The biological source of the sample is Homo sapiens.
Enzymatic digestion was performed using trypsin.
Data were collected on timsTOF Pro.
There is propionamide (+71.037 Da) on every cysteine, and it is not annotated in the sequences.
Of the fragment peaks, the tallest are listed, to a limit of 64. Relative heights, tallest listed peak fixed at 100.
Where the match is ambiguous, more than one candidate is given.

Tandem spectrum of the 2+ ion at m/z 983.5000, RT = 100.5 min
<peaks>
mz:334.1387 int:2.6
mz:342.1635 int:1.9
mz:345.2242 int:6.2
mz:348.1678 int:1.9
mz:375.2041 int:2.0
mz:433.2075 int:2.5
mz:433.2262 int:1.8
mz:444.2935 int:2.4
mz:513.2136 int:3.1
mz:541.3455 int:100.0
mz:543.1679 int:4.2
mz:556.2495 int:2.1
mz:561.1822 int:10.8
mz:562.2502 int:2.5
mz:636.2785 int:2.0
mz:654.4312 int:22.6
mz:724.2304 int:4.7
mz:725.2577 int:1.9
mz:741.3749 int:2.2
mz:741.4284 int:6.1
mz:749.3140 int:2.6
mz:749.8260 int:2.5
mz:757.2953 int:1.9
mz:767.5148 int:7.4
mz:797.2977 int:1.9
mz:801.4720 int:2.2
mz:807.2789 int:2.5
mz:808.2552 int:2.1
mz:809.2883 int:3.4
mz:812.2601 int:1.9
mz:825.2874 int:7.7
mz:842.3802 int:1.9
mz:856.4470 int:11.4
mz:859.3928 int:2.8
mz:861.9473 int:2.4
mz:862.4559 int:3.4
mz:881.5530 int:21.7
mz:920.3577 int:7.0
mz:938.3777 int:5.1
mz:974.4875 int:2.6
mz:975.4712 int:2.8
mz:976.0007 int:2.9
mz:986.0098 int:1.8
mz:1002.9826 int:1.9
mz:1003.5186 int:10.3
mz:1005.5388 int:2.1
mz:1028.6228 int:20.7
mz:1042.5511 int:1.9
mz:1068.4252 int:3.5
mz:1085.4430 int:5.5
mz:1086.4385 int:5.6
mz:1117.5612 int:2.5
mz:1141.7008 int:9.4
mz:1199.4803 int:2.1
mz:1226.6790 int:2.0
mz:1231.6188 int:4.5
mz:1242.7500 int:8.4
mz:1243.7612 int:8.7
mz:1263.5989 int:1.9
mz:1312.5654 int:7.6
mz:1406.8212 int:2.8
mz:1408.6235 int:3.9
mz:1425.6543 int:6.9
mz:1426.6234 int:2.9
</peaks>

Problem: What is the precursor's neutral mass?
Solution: 1964.985 Da [(m/z − 1.00728) × 2].

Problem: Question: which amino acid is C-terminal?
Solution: It is arginine (R).

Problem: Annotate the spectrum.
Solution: 345.2242 y3; 375.2041 internal-LFN; 444.2935 y4; 541.3455 y5; 543.1679 b5-H2O; 561.1822 b5; 654.4312 y6; 724.2304 b6; 767.5148 y7; 797.2977 a7; 807.2789 b7-H2O; 808.2552 b7-NH3; 825.2874 b7; 881.5530 y8; 920.3577 b8-H2O; 938.3777 b8; 974.4875 parent-H2O²⁺; 1028.6228 y9; 1068.4252 b9-NH3; 1085.4430 b9; 1086.4385 b9+i; 1141.7008 y10; 1199.4803 b10; 1242.7500 y11; 1243.7612 y11+i; 1312.5654 b11; 1408.6235 b12-NH3; 1425.6543 b12

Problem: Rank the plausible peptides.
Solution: DENSDYTLFNLIPVGLR (99%)

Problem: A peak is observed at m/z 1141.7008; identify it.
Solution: The peak at m/z 1141.7008 is y10: the last 10 residues (LFNLIPVGLR), charge 1+.

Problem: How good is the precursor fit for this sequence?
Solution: Theory gives m/z 983.4995; the error is then +0.6 ppm.

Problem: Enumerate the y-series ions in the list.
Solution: y3, y4, y5, y6, y7, y8, y9, y10 and y11.

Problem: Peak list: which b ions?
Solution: b5, b6, b7, b8, b9, b10, b11 and b12.